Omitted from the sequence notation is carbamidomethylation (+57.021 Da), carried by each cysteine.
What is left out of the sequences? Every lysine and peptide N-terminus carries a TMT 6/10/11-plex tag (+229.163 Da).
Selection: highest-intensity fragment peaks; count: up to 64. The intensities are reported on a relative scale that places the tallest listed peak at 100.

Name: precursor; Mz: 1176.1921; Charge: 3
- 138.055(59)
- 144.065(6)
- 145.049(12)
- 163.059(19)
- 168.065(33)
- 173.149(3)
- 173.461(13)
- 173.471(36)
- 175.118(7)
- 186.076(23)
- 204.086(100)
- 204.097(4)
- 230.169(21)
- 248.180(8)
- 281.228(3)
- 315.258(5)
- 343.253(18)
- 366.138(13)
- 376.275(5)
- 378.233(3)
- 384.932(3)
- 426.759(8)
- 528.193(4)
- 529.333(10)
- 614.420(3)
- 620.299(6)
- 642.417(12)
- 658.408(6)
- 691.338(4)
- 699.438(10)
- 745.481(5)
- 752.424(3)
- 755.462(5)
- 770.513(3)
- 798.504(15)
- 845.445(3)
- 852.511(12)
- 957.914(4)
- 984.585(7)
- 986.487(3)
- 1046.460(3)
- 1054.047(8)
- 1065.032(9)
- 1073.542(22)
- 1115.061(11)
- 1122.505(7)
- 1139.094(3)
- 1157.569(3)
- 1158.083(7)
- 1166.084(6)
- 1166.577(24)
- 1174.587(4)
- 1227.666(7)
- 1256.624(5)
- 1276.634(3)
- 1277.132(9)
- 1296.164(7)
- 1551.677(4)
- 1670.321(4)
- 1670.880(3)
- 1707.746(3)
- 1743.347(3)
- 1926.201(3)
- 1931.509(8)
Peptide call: IWLGVWQDNN[Glycan:HexNAc2Hex6]ATTNER via the M+2 peak, probability 90%
Theoretical neutral mass: 3523.5563 Da
Intensity explained: 59%
Protein: glucan endo-1,3-beta-D-glucosidase (CTHT_0003990, G0RZS2)
Residues: 484-499
Taxon: Chaetomium thermophilum
Measured neutral mass: 3525.554 Da (M+2 peak)
Peaks accounted for: oxonium HexNAc fragment at 138.055, oxonium HexNAc fragment at 144.065, oxonium HexNAc-2H2O at 168.065, y1 at 175.118, oxonium HexNAc-H2O at 186.076, oxonium HexNAc at 204.086, tag ion at 230.169, a1 at 315.258, b1 at 343.253, oxonium HexHexNAc at 366.138, oxonium Hex2HexNAc at 528.193, b2 at 529.333, a3 at 614.420, y5 at 620.299, b3 at 642.417, y6 at 691.338, b4 at 699.438, a5 at 770.513, b5 at 798.504, b6 at 984.585, Y0(2+) at 1073.542, b8 at 1227.666, Y2(2+) at 1276.634, Y2(2+) isotope at 1277.132

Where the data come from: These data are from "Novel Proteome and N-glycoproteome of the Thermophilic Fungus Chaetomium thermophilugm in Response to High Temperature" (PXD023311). The sample under study is from Thermochaetoides thermophila. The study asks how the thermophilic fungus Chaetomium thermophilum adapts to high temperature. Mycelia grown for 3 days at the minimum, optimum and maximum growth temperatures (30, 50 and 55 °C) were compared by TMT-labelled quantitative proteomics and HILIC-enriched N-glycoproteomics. Sample conditions: strain: CGMCC 3.17990; material: mycelium; medium: CCM medium; time: 3 days growth; temperature: 30, 50 and 55 °C mixed in one TMT set; fraction: 10. The protease used was trypsin. Acquisition details: instrument Q Exactive Plus, fragmentation HCD.